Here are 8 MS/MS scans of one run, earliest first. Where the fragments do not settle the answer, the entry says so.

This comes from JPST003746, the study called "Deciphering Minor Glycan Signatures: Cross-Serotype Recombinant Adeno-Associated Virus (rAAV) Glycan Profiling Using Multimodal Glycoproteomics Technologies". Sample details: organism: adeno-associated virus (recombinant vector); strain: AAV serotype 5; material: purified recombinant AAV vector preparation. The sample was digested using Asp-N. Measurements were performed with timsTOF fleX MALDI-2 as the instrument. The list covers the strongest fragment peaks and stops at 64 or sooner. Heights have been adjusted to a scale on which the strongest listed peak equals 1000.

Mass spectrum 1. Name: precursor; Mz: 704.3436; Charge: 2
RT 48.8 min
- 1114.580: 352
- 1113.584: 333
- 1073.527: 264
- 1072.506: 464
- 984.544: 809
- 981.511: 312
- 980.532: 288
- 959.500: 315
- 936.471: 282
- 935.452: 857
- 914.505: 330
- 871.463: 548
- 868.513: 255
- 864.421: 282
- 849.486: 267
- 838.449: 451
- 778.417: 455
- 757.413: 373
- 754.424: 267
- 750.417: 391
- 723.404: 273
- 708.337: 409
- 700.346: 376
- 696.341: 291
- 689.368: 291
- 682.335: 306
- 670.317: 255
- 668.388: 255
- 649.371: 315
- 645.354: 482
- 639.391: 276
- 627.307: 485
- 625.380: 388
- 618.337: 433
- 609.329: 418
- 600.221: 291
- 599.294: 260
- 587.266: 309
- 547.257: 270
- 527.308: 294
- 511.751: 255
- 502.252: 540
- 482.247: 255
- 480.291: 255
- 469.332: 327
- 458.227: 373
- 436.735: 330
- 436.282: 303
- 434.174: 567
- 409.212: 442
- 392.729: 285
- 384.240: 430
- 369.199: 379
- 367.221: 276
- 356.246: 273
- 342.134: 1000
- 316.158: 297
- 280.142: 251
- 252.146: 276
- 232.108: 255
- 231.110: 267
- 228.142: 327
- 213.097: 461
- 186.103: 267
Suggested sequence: not identified
Neutral mass: 1406.673 Da

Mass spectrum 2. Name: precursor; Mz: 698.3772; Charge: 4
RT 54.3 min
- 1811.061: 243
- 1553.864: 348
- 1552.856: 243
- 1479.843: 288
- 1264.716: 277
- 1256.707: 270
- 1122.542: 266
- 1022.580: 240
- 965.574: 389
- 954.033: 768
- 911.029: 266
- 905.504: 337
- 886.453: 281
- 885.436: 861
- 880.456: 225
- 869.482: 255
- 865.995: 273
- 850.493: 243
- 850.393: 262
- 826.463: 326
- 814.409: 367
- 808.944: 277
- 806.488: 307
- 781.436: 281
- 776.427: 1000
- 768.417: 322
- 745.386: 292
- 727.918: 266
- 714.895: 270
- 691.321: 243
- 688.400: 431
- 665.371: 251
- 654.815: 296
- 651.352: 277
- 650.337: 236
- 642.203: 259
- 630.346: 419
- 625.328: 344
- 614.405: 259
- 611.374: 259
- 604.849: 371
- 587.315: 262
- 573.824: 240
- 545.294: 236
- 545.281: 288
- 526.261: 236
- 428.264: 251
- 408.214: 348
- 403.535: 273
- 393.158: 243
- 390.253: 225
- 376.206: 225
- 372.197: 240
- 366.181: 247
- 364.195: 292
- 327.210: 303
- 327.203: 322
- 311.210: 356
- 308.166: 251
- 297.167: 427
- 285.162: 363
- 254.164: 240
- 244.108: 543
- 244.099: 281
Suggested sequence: DQTKAQAAAPASVPAQAPKRTQAPTKAS
Estimated confidence: 0.60
Neutral mass: 2789.480 Da
Fragment matches: {"b_5-H2O": 526.261, "y_14++": 727.918, "y_15++": 776.427, "b_8": 814.409, "y_17++": 869.482, "b_9": 885.436, "b_12-H2O": 1122.542}

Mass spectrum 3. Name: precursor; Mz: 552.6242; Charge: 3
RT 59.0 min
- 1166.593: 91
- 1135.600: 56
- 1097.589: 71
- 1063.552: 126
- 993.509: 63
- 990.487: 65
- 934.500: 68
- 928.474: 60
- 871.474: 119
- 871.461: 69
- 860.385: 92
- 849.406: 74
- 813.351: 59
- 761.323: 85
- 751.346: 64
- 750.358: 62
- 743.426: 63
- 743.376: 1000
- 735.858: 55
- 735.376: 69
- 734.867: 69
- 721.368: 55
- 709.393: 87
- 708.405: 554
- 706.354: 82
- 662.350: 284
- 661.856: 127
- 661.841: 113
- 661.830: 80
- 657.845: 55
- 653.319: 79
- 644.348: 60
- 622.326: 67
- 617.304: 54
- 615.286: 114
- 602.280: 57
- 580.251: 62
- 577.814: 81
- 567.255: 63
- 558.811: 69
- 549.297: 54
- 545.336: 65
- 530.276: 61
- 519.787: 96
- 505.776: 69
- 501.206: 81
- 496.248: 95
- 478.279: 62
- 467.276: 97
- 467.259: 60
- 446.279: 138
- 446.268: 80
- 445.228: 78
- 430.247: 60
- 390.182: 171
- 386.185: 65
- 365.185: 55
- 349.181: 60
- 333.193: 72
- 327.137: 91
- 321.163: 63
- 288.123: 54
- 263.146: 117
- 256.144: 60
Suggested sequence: AVGNAESRYVLTGRY
Estimated confidence: 0.90
Neutral mass: 1654.851 Da
Order not shown by the fragments: A1-V2, G3-N4, E6-R8, V10-L11, T12-Y15
Fragment matches: {"y_4": 496.248, "y_8-NH3++": 505.776, "y_9-NH3++": 549.297, "y_10++": 622.326, "y_11++": 657.845, "y_12-NH3++": 706.354, "y_6": 708.405, "y_13-NH3++": 734.867, "y_13++": 743.376, "y_7": 871.461}

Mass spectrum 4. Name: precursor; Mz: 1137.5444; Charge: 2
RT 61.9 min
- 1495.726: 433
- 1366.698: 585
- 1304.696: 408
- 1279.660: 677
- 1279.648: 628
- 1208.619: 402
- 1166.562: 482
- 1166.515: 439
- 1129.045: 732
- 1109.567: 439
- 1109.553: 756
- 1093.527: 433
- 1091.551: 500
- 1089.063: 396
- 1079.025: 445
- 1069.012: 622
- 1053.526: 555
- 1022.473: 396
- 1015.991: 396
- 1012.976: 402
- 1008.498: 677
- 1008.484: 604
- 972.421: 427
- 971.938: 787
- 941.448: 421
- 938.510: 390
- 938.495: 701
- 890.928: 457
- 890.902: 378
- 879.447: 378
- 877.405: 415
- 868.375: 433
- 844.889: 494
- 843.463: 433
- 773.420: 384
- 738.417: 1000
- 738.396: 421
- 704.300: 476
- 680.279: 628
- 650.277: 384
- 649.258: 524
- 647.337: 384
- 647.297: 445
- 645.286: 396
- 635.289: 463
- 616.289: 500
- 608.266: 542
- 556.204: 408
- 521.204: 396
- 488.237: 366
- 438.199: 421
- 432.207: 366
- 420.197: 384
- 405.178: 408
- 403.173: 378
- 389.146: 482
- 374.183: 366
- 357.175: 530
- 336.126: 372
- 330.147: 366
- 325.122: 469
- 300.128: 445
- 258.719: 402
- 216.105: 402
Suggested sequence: DGALTGTYESAVGNAESRYVLT
Estimated confidence: 0.99
Neutral mass: 2273.074 Da
Order not shown by the fragments: D1-A3, T5-T7, G13-N14, A15-E16, S17-Y19, V20-T22
Fragment matches: {"b_4": 357.175, "b_7": 616.289, "y_6": 738.417, "y_8": 938.495, "b_19++": 971.938, "y_19++": 1015.991, "b_21-H2O++": 1069.012, "y_10-H2O": 1091.551, "y_10": 1109.553, "p-NH3++": 1129.045, "y_11": 1208.619, "y_12": 1279.660, "y_13": 1366.698, "y_14": 1495.726}

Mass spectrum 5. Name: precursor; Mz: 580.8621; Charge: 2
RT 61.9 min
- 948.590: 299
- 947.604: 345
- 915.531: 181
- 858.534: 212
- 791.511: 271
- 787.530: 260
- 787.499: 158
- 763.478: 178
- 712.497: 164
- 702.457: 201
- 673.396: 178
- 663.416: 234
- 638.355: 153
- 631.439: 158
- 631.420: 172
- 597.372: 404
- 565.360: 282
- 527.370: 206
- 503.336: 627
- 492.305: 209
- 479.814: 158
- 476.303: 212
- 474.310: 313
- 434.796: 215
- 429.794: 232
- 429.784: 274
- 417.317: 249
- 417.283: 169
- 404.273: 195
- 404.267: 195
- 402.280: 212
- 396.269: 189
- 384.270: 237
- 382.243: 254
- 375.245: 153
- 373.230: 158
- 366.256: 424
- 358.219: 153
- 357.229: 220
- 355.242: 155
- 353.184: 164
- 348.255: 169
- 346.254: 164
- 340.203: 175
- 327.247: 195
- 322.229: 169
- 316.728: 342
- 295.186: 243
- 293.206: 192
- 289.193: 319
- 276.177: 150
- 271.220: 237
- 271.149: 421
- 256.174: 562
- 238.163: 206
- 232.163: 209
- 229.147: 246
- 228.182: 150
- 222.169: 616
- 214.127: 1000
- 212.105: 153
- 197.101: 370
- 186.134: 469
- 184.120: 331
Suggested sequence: NVGVKVFKKAA
Estimated confidence: 0.60
Neutral mass: 1159.710 Da
Fragment matches: {"b_4-NH3": 353.184, "y_4": 417.283, "y_9++": 474.310, "b_9-NH3++": 492.305, "b_6": 597.372, "y_6": 663.416, "y_7": 791.511, "y_9": 947.604}

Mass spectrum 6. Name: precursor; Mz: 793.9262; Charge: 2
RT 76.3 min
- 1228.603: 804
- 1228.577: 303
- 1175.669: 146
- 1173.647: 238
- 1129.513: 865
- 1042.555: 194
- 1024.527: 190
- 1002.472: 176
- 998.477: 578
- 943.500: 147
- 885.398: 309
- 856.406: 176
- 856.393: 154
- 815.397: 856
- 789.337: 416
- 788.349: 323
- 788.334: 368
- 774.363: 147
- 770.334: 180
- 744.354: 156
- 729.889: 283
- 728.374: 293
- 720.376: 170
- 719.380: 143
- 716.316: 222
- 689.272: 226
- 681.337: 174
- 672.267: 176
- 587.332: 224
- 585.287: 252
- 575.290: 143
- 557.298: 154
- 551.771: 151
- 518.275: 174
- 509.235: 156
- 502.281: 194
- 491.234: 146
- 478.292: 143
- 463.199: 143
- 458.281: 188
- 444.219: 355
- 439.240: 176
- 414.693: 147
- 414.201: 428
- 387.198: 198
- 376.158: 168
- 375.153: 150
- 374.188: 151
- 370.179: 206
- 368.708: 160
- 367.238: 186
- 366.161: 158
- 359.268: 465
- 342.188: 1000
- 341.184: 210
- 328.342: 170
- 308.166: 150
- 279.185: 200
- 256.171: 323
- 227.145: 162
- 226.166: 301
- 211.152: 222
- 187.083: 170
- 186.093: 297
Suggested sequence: VGAGEPKC[+45.9877]PLMVKVL
Estimated confidence: 0.65
Neutral mass: 1585.838 Da
Fragment matches: {"y_3": 359.268, "internal-PKC[+45.9877]": 375.153, "b_5": 414.201, "internal-MVKV": 458.281, "b_10-NH3++": 491.234, "internal-PKC[+45.9877]PL": 585.287, "y_10++": 587.332, "b_14-H2O++": 719.380, "b_14++": 728.374, "b_8-H2O": 770.334, "b_8": 788.349, "b_9": 885.398, "b_10": 998.477, "b_11": 1129.513, "y_10": 1173.647, "b_12": 1228.577}

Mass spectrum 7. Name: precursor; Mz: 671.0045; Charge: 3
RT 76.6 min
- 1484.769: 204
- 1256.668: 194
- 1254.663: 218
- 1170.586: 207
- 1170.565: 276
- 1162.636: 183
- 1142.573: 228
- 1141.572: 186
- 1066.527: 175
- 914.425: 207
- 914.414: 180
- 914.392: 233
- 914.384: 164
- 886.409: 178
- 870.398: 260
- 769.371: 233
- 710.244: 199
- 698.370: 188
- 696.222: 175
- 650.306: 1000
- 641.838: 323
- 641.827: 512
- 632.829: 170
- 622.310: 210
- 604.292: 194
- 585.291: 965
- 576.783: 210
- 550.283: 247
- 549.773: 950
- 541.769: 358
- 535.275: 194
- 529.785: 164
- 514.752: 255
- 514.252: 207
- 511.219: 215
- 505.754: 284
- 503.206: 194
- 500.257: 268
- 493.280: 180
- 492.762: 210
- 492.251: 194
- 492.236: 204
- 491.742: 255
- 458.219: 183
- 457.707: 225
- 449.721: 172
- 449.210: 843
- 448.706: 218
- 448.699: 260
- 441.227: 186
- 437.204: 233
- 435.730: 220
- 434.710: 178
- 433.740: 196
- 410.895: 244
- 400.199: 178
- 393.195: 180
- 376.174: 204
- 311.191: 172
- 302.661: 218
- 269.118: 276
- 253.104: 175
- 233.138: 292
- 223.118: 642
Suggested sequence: DSGPRHYTIAALLSPYSY
Estimated confidence: 0.90
Neutral mass: 2009.992 Da
Order not shown by the fragments: D1-H6, Y7-T8, S14-Y16, S17-Y18
Fragment matches: {"y_2": 269.118, "b_8-H2O++": 448.706, "b_8++": 457.707, "y_4-H2O": 511.219, "b_9++": 514.252, "b_9++ isotope": 514.752, "b_10++": 549.773, "b_11-NH3++": 576.783, "b_11++": 585.291, "a_6": 622.310, "b_12-H2O++": 632.829, "b_12++": 641.827, "b_6": 650.306, "b_13++": 698.370, "b_8": 914.414}

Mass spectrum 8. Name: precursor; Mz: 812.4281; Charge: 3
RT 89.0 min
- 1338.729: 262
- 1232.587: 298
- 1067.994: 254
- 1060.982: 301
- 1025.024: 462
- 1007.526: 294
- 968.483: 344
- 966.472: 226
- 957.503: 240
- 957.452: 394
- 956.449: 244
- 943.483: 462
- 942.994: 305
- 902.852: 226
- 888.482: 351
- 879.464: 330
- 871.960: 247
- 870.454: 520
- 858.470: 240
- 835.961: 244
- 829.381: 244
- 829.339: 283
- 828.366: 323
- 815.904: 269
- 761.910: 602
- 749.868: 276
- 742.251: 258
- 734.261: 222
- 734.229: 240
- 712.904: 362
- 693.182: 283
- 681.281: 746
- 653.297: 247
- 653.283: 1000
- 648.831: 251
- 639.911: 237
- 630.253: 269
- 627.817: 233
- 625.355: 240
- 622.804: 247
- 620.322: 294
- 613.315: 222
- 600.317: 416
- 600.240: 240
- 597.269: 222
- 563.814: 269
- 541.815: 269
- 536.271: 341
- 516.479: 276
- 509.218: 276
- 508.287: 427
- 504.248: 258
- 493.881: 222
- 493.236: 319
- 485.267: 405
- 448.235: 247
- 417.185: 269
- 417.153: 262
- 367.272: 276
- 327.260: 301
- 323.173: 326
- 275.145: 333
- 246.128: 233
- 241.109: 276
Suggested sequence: DLGEEHFKGLVLIAFSQYLQQ
Estimated confidence: 0.70
Neutral mass: 2434.262 Da
Fragment matches: {"b_11++": 613.315, "b_6": 681.281, "b_14++": 761.910, "b_7": 828.366, "b_16-NH3++": 870.454, "b_17++": 942.994, "b_8": 956.449, "y_8-H2O": 966.472, "b_12": 1338.729}